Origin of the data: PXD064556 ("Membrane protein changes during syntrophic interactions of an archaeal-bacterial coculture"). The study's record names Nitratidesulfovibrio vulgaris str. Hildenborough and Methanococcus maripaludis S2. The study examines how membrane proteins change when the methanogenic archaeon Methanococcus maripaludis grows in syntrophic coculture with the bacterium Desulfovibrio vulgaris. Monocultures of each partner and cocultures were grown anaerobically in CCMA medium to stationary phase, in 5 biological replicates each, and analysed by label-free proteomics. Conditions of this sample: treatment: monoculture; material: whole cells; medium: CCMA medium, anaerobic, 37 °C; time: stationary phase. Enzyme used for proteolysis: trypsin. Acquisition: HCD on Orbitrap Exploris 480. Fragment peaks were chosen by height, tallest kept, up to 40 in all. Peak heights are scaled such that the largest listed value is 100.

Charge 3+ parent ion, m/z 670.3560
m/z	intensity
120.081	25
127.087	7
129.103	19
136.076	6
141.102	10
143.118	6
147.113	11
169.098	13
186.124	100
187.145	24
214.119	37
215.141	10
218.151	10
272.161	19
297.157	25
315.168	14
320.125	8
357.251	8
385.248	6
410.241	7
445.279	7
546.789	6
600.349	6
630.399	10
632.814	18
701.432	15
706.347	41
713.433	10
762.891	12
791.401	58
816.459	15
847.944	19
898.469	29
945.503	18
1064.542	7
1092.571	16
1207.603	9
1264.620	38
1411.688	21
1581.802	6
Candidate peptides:
#1 NVTIGLFGDFEDAGKNIAK (0.99)
Molecular formula: C90H141N23O29 | Error: +9.8 ppm | Backbone bonds with an ion: 15 of 18 | Source protein: Elongation factor Tu, domain 2 (MMP0738, Q6LZ91) | Protein positions: 3-21 | Protein's organism: Methanococcus maripaludis
Peak labels: y1 = 147.113, y2 = 218.151, y4 = 445.279, y6 = 630.399, y7 = 701.432, y8 = 816.459, y9 = 945.503, y10 = 1092.571, y10^2 = 546.789, y11 = 1207.603, y12 = 1264.620, y12^2 = 632.814, y13 = 1411.688, y13^2 = 706.347, y14^2 = 762.891, y15 = 1581.802, y15^2 = 791.401, y16^2 = 847.944, y17^2 = 898.469, b2 = 214.119, b3 = 315.168, b10 = 1064.542, y1-H2O = 129.103, b3-H2O = 297.157, b4-H2O = 410.241, a2 = 186.124, internal TI-CO = 187.145, internal TI = 215.141, internal TIG = 272.161, internal FGD = 320.125, internal TIGL = 385.248, imm F = 120.081